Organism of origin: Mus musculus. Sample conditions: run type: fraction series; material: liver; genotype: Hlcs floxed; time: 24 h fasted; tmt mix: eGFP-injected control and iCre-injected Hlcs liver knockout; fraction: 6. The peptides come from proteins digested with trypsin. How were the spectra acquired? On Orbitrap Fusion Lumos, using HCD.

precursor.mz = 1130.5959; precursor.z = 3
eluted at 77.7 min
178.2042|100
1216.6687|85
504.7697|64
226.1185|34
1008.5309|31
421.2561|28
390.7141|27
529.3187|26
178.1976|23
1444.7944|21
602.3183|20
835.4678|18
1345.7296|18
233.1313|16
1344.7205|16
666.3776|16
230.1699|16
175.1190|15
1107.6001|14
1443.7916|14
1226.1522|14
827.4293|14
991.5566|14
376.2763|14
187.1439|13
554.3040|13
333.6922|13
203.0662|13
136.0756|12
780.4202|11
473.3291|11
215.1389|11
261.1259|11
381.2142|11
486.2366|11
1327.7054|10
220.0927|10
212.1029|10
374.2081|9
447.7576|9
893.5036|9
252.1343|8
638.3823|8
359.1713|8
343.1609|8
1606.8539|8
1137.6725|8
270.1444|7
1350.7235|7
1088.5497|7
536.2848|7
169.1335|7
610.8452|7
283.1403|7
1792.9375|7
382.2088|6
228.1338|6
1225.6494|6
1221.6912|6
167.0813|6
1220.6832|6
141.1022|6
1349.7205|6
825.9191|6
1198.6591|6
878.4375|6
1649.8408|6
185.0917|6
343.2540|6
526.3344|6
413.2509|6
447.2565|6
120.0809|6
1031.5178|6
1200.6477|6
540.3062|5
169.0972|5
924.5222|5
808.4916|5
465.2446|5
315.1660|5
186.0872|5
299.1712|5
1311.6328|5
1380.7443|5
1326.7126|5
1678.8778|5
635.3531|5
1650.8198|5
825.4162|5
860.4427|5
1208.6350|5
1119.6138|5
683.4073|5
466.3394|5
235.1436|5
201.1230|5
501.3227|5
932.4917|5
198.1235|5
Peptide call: M[Oxidation]LPQPYLLDPSITLGQYVQPQGVTVVDFVR [probable]
Explained intensity: 32%; Bond coverage: 13 of 29; Protein: Elongation factor Ts, mitochondrial (Tsfm, Q9CZR8); Protein positions: 282-311; Species: Mus musculus; Measured neutral mass: 3388.766 Da; Order not fixed by the main ion series: M1-L2, P3-Q4, P5-Q16, G22-V23, T24-V25, F28-V29
Explained peaks: 120.0809 is imm F, 136.0756 is imm Y, 175.1190 is y1, 233.1313 is a2, 261.1259 is b2, 283.1403 is int(PQG), 299.1712 is int(LGQ), 374.2081 is int(PYL), 382.2088 is int(PQGV), 421.2561 is y3, 486.2366 is b4, 536.2848 is y4, 602.3183 is int(PYLLD), 635.3531 is y5, 835.4678 is y7, 991.5566 is y9, 1119.6138 is y10, 1198.6591 is y11-H2O, 1216.6687 is y11, 1326.7126 is y12-H2O, 1327.7054 is y12-NH3, 1344.7205 is y12, 1345.7296 is y12 isotope, 1443.7916 is y13, 1444.7944 is y13 isotope, 1606.8539 is y14